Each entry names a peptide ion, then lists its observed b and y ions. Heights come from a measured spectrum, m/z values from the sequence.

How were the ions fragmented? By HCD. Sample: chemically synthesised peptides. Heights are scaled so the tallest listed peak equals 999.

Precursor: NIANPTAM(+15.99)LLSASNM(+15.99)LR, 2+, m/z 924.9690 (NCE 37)
175.1190 165 y1
228.1343 999 b2
288.2030 93 y2
299.1714 486 b3
413.2143 41 b4
549.2814 75 y4
636.3134 122 y5
707.3505 187 y6
718.8654 37 y13(2+)
794.3825 526 y7
907.4666 339 y8
1020.5507 189 y9
1167.5861 103 y10
1238.6232 105 y11

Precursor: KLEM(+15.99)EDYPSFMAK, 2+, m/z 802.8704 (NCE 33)
147.1128 652 y1
218.1499 836 y2
242.1863 193 b2
349.1904 565 y3
371.2289 228 b3
463.2022 107 b7(2+)
496.2588 226 y4
511.7286 22 b8(2+)
518.2643 27 b4
555.2446 59 b9(2+)
583.2908 172 y5
617.7596 27 y10(2+)
628.7788 21 b10(2+)
647.3069 63 b5
680.3436 999 y6
694.2991 20 b11(2+)
762.3339 369 b6
843.4069 597 y7
925.3972 476 b7
958.4339 238 y8
1022.4500 24 b8
1087.4764 265 y9
1109.4819 276 b9
1234.5118 133 y10
1256.5504 376 b10
1363.5544 197 y11
1387.5908 140 b11
1458.6279 92 b12
1476.6385 121 y12

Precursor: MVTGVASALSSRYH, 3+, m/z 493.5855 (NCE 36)
156.0768 326 y1
231.1162 366 b2
281.6403 10 y4(2+)
319.1401 106 y2
325.1562 46 y5(2+)
332.1638 48 b3
381.6983 101 y6(2+)
389.1853 31 b4
417.2169 69 y7(2+)
460.7329 109 y8(2+)
475.2412 56 y3
488.2537 17 b5
496.2514 108 y9(2+)
545.7856 24 y10(2+)
559.2908 9 b6
562.2732 262 y4
574.2964 25 y11(2+)
624.8202 25 y12(2+)
649.3052 999 y5
674.3544 12 y13(2+)
717.3600 4 b8
762.3893 557 y6
833.4265 411 y7
920.4584 645 y8
991.4955 537 y9
1090.5640 28 y10
1147.5854 41 y11
1248.6332 6 y12

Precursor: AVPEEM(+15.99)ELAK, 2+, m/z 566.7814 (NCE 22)
147.1128 2 y1
171.1128 39 b2
218.1499 2 y2
481.7286 999 y8(2+)
531.2628 4 y9(2+)
607.3120 2 y5
736.3546 5 y6
865.3972 6 y7
915.4128 1 b8
962.4500 107 y8

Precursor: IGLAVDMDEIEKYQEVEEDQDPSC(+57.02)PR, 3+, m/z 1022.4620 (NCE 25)
272.1717 266 y2
284.1969 249 b3
355.2340 216 b4
454.3024 160 b5
616.2872 999 y5
731.3141 150 y6
859.3727 105 y7
867.9164 176 b15(2+)
944.4393 173 b9
974.3996 163 y8
1046.4932 91 b18(2+)
1057.5234 107 b10
1103.4423 296 y9
1125.9946 90 y18(2+)
1232.4849 307 y10
1306.5417 441 y21(2+)
1331.5532 127 y11
1356.0760 205 y22(2+)
1391.5946 124 y23(2+)

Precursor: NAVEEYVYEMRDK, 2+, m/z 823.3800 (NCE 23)
147.1128 197 y1
186.0873 477 b2
285.1557 910 b3
414.1983 139 b4
543.2409 181 b5
549.2814 216 y4
678.3239 600 y5
681.3057 180 y10(2+)
706.3043 264 b6
730.8400 960 y11(2+)
841.3873 874 y6
940.4557 507 y7
1103.5190 565 y8
1232.5616 239 y9
1361.6042 999 y10

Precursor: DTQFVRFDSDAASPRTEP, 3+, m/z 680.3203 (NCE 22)
116.0706 493 y1
217.0819 194 b2
300.1610 138 y5(2+)
343.6770 118 y6(2+)
345.1405 190 b3
374.1928 23 b6(2+)
379.1956 75 y7(2+)
414.7141 63 y8(2+)
447.7271 21 b7(2+)
472.2276 43 y9(2+)
492.2089 171 b4
502.2620 77 y4
505.2405 81 b8(2+)
515.7437 45 y10(2+)
548.7565 92 b9(2+)
591.2773 108 b5
599.3148 889 y5
606.2700 419 b10(2+)
641.7886 774 b11(2+)
646.7913 34 y12(2+)
677.3071 451 b12(2+)
686.3468 999 y6
720.8231 241 b13(2+)
724.8419 342 y13(2+)
747.3784 92 b6
757.3839 760 y7
774.3761 346 y14(2+)
828.4210 220 y8
847.4001 32 b15(2+)
847.9103 781 y15(2+)
894.4468 51 b7
911.9396 336 y16(2+)
943.4479 96 y9
962.4452 715 b17(2+)
1009.4738 106 b8
1030.4800 60 y10
1096.5059 60 b9
1211.5327 93 b10
1282.5698 65 b11
1353.6069 50 b12

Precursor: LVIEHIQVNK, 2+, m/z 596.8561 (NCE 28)
147.1128 163 y1
213.1598 740 b2
261.1557 262 y2
326.2438 119 b3
360.2242 145 y3
369.7165 170 y6(2+)
417.2476 25 b7(2+)
434.2378 115 y7(2+)
455.2864 72 b4
488.2827 227 y4
490.7798 999 y8(2+)
540.3140 365 y9(2+)
592.3453 208 b5
601.3668 252 y5
705.4294 189 b6
738.4257 489 y6
833.4880 207 b7
867.4683 510 y7
932.5564 210 b8
980.5524 944 y8
1046.5994 107 b9
1079.6207 38 y9

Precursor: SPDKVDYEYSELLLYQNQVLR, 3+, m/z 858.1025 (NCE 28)
175.1190 195 y1
185.0921 28 b2
288.2030 202 y2
387.2714 105 y3
428.2140 59 b4
460.7511 113 y7(2+)
515.3300 77 y4
517.2931 94 y8(2+)
527.2824 68 b5
549.2429 64 b9(2+)
573.8351 54 y9(2+)
592.7590 74 b10(2+)
629.3729 399 y5
630.3771 98 y10(2+)
642.3093 70 b6
657.2802 328 b11(2+)
713.8223 282 b12(2+)
757.4315 484 y6
770.3643 161 b13(2+)
805.3727 106 b7
826.9063 33 b14(2+)
920.4948 999 y7
934.4153 144 b8
1029.4888 38 b17(2+)
1033.5789 581 y8
1097.4786 64 b9
1146.6630 256 y9
1259.7471 45 y10
1313.5532 230 b11
1426.6372 160 b12
1539.7213 84 b13
1652.8054 49 b14
1815.8688 29 b15